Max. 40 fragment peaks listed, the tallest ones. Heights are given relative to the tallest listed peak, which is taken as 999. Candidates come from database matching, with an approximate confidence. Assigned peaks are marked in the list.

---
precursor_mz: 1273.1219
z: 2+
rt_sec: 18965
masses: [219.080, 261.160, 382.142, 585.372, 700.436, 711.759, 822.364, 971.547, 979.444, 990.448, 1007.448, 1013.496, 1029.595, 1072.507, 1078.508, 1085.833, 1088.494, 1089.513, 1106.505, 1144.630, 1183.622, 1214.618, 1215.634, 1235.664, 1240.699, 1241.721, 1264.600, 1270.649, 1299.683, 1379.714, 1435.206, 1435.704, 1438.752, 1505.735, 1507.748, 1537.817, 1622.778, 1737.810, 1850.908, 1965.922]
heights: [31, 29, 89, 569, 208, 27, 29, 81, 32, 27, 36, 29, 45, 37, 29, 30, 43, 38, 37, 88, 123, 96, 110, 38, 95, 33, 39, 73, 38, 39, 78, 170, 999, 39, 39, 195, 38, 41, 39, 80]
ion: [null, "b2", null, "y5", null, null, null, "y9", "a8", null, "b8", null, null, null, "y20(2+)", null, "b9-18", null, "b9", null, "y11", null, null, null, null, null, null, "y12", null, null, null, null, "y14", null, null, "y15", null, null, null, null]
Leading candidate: FLQTEDSWVPASPDTGLDPLTVR isolated at M+1
Confidence: 0.90
Modified residues: none; Elemental formula: C114H174N28O38; Monoisotopic mass: 2543.2544 Da; From protein: Ribonuclease P protein subunit p25-like protein (RPP25L, Q8N5L8); Location: 89-111; Protein's organism: Homo sapiens; Measured neutral mass: 2544.229 Da (M+1 peak); Residues the ladder does not order: F1-L2, T4-W8, P10-A11, P13-D14, T15-D18, P19-R23

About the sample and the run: Biological source: Homo sapiens. Human cell lysate tryptic digest; online SCX (homemade column, salt steps 5–500 mM plus flow-through) to trap to 50 cm EASY-Spray C18 RP UHPLC, or 1D RP gradients 45–600 min; Q Exactive DDA. Sample details: material: cell lysate tryptic digest; method: 1D RP UHPLC-MS/MS, 480 min gradient. Cleaved with trypsin. Acquired with HCD fragmentation.